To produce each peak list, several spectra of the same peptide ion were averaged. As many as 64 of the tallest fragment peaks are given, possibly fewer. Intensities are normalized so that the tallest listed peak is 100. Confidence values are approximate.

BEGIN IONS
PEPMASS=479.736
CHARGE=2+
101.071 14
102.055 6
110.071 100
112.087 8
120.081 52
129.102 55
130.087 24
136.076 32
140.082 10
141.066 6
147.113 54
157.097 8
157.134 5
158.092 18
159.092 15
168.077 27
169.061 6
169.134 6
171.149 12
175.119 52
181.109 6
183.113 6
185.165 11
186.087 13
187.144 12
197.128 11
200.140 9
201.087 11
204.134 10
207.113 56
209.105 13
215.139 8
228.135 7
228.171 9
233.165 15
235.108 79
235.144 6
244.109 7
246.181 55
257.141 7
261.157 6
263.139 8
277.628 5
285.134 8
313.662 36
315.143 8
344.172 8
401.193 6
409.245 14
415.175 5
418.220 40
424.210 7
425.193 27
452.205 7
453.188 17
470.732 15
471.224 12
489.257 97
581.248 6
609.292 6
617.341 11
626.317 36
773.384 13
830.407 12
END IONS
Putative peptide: QGFHAGWR
Conf.: high, 99%
Monoisotopic mass: 957.4569 Da | Matched intensity: 52% | Source protein: Lactaldehyde dehydrogenase (aldA, P25553) | Residues: 446-453 | Taxon: Escherichia coli | Order not fixed by the main ion series: G6-W7
What each peak is: 101.071 is a1; 110.071 is imm. H; 112.087 is imm. R-NH3; 120.081 is imm. F; 158.092 is a2; 159.092 is imm. W; 168.077 is b2-H2O; 169.061 is b2-NH3; 175.119 is y1; 181.109 is int. HA-CO; 186.087 is b2; 209.105 is int. HA; 244.109 is int. GW; 257.141 is int. FH-CO; 285.134 is int. FH; 313.662 is y5++; 315.143 is b3-H2O; 344.172 is y2-NH3; 401.193 is y3-NH3; 418.220 is y3; 452.205 is b4-H2O; 453.188 is b4-NH3; 470.732 is precursor-H2O++; 471.224 is precursor-NH3++; 489.257 is y4; 581.248 is b6-NH3; 609.292 is y5-NH3; 626.317 is y5; 773.384 is y6; 830.407 is y7

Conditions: Material from Escherichia coli was analysed. Fragmentation was done with HCD.